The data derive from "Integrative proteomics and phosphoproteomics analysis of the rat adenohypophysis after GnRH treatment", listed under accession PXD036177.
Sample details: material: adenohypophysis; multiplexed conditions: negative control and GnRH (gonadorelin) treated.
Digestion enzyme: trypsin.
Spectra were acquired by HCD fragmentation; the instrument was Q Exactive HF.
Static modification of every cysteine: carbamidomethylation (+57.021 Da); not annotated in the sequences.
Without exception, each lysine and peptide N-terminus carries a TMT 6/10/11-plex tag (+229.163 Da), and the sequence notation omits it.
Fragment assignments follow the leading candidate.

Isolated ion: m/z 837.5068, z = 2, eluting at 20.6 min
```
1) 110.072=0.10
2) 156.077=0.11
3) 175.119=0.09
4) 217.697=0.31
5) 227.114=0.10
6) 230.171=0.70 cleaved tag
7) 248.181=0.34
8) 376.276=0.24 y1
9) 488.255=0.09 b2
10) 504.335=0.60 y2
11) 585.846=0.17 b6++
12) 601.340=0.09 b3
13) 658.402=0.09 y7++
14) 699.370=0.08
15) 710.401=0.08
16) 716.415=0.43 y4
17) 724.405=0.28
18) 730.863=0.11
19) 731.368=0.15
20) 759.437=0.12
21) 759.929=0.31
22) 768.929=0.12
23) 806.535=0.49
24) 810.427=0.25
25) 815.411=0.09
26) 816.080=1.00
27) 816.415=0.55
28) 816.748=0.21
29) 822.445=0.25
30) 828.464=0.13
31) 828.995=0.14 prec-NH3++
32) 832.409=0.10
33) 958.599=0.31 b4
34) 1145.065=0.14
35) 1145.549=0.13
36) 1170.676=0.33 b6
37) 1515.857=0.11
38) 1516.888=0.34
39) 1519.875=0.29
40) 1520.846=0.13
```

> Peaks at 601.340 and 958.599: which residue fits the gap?
The gap equals 357.259 and corresponds to lysine (K) with a TMT 6/10/11-plex tag, which has a residue mass of 357.258.

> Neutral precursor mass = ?
It comes to 1672.999 Da, via (m/z − 1.00728) × 2.

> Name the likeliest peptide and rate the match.
EELKPDQK
Assignment confidence: very high

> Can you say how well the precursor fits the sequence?
Theoretical m/z = 837.5057, thus error = +1.3 ppm.

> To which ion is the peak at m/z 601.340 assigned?
At m/z 601.340: b3, corresponding to the first 3 residues (EEL), charge 1+.

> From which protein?
Signal recognition particle subunit SRP68 (Srp68, A0A8I6G2B2), residues 420 to 427.

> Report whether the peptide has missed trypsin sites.
Missed sites: 0.